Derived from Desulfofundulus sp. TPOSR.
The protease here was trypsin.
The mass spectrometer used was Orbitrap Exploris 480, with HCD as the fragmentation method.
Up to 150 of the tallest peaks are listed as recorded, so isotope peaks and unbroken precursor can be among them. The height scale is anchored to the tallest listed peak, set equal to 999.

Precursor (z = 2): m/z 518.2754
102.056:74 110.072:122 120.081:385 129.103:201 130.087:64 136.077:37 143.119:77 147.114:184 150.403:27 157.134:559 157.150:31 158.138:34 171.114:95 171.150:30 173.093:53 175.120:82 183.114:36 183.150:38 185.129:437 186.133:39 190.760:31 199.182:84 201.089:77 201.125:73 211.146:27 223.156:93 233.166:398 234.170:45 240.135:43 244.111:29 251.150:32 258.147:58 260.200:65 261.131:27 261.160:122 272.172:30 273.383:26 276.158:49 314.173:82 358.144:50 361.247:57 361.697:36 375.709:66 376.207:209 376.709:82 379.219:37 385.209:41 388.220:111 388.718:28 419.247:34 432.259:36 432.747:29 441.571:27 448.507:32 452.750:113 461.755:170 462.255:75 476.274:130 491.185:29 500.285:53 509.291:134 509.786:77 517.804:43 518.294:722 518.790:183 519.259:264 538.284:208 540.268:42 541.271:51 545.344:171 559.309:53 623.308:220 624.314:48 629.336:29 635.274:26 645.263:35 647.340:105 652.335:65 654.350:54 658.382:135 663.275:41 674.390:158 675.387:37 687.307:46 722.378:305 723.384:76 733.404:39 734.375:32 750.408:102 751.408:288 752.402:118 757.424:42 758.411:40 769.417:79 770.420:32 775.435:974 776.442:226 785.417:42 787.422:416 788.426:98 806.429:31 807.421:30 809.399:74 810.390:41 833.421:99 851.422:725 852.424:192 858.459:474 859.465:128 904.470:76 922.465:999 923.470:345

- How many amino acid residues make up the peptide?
  9 residues.

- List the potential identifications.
  #1 IAEVM[+15.9949]DTLK, almost certain, 99%

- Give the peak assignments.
  - 922.465: y8
- 851.422: y7
- 157.134: a2
- 858.459: y8-CH4SO
- 185.129: b2
- 787.422: y7-CH4SO
- 923.470: y8 13C
- 722.378: y6
- 623.308: y5
- 129.103: y1-H2O
- 852.424: y7 13C
- 147.114: y1
- 658.382: y6-CH4SO
- 476.274: y4
- 859.465: y8-CH4SO 13C
- 788.426: y7-CH4SO 13C
- 314.173: b3
- 723.384: y6 13C
- 102.056: immonium E
- 260.200: y2
- 130.087: y1-NH3
- 361.247: y3
- 559.309: y5-CH4SO
- 624.314: y5 13C
- 186.133: b2 13C
- 361.697: y6^2
- 158.138: a2 13C
- 491.185: internal EVM[+15.9949]D

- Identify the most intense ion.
  m/z 922.465: y8, the last 8 residues (AEVMDTLK), charge 1+.

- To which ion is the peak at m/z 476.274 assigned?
  The m/z 476.274 peak is y4, meaning the last 4 residues (DTLK), charge 1+.

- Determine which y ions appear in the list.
  y1, y2, y3, y4, y5, y6, y7 and y8.

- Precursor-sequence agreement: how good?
  Using the theoretical m/z of 518.2732, one obtains an error of +4.3 ppm.